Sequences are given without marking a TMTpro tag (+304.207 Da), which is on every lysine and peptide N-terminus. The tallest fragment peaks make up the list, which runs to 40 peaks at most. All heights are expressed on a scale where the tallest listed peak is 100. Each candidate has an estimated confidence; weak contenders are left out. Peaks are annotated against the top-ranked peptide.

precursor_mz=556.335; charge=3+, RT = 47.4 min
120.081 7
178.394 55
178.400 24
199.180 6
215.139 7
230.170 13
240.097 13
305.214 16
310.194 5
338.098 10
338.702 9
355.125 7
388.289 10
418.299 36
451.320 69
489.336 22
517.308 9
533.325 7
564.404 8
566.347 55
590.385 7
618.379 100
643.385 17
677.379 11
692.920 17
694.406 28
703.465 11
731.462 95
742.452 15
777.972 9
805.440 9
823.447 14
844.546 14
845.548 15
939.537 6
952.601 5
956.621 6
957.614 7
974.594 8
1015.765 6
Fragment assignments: cleaved tag at 305.214, y3-H2O^2 at 338.702, b1 at 418.299, y1 at 451.320, b2 at 489.336, y2 at 566.347, a3 at 590.385, b3 at 618.379, y3-NH3 at 677.379, y3 at 694.406, a4 at 703.465, b4 at 731.462, y4-H2O at 805.440, y4 at 823.447, b5 at 844.546
Best candidate: LAELIEQDK (confidence 99%)
Matched intensity: 63%; Source protein: Potassium-activated aldehyde dehydrogenase, mitochondrial (ALD4, P46367); Location: 115-123; Organism: Saccharomyces cerevisiae; Precursor neutral mass: 1665.983 Da; Order not shown by the fragments: none

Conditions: The sample was sourced from Saccharomyces cerevisiae. Sample conditions: strain: W303; material: cells; genotype: wild type; medium: YEPD (yeast extract, peptone, glucose); method: TMT isobaric labelling. Cleaved with trypsin. Fragmented by HCD.